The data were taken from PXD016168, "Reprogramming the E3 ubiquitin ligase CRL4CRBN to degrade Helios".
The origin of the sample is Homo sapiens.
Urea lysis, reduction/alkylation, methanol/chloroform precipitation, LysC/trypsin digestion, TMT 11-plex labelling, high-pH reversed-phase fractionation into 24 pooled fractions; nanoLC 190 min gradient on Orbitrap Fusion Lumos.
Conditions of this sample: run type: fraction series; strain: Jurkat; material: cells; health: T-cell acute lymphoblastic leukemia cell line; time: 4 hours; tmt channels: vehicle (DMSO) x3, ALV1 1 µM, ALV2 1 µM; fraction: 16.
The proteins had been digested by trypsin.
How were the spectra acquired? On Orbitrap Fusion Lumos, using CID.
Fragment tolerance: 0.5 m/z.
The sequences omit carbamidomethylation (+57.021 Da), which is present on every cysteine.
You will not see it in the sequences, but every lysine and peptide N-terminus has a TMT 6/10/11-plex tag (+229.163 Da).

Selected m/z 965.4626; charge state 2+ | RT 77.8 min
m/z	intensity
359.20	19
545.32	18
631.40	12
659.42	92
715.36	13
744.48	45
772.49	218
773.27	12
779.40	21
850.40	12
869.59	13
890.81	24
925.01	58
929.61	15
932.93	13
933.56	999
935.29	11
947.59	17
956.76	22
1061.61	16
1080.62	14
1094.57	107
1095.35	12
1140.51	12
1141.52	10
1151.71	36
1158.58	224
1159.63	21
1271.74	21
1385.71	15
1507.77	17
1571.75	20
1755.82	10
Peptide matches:
1) EWNLPPNAPACM[Oxidation]ER (confidence 0.99)
Mods: oxidation on M12
Monoisotopic mass: 1928.9076 Da
Matched intensity: 36%
Backbone bonds with an ion: 7 of 13
Protein match: Methylosome protein WDR77 (WDR77, Q9BQA1)
Organism: Homo sapiens
Neutral mass: 1928.911 Da
Residues the ladder does not order: P6-N7, P9-R14
Peaks accounted for: 779.40 y6 | 1158.58 y10 | 1271.74 y11 | 1571.75 y13 | 545.32 b2 | 659.42 b3 | 772.49 b4 | 869.59 b5 | 1080.62 b7 | 1151.71 b8 | 1140.51 y10-H2O | 631.40 a3 | 744.48 a4 | 956.76 prec-H2O 2+ | 1159.63 y10 M+1